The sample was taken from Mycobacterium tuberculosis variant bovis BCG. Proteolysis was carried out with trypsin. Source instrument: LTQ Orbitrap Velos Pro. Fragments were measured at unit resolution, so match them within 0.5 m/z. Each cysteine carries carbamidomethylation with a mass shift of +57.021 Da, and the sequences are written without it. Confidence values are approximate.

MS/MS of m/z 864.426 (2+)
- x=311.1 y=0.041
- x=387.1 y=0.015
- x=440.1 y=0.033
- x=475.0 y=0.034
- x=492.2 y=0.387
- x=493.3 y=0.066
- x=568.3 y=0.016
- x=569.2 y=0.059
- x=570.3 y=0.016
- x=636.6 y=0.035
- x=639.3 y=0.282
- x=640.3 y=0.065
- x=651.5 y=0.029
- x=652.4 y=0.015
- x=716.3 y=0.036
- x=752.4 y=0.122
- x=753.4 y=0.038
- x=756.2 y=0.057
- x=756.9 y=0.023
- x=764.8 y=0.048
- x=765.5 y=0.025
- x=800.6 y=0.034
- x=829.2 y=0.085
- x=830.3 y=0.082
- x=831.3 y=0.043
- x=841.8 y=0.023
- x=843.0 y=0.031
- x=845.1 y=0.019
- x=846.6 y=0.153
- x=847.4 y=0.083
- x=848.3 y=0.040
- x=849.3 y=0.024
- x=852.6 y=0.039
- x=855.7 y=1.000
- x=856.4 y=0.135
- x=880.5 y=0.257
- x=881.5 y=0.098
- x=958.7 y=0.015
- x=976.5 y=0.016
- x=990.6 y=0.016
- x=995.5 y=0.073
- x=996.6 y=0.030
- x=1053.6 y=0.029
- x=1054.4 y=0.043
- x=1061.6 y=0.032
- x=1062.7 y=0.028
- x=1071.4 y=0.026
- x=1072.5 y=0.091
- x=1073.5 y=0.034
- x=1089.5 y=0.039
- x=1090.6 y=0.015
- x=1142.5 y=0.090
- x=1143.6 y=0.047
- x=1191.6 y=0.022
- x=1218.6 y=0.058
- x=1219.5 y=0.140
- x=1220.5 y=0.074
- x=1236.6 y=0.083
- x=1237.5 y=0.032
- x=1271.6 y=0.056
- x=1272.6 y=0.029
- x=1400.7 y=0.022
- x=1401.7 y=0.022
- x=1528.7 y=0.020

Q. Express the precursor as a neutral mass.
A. Neutral mass: 1726.837 Da; formula: (m/z − 1.00728) × 2.

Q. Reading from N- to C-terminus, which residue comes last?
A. The residue is arginine (R).

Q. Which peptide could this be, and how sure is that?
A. QAQEEFDKLFPGYR, probability 99%

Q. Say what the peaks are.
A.
492.2: y4
639.3: y5
752.4: y6
880.5: y7
995.5: y8
1142.5: y9
1271.6: y10
636.6: y10^2
1400.7: y11
1528.7: y12
764.8: y12^2
848.3: b7
976.5: b8
1089.5: b9
1236.6: b10
311.1: b3-17
440.1: b4-17
568.3: b5-18
569.2: b5-17
716.3: b6-17
1071.4: b9-18
1072.5: b9-17
1218.6: b10-18
1219.5: b10-17
1061.6: a9
855.7: parent-18^2
856.4: parent-17^2
493.3: y4 isotope
570.3: b5-17 isotope
640.3: y5 isotope
753.4: y6 isotope
849.3: b7 isotope
881.5: y7 isotope
996.6: y8 isotope
1073.5: b9-17 isotope
1090.6: b9 isotope
1143.6: y9 isotope
1220.5: b10-17 isotope
1237.5: b10 isotope
1272.6: y10 isotope
1401.7: y11 isotope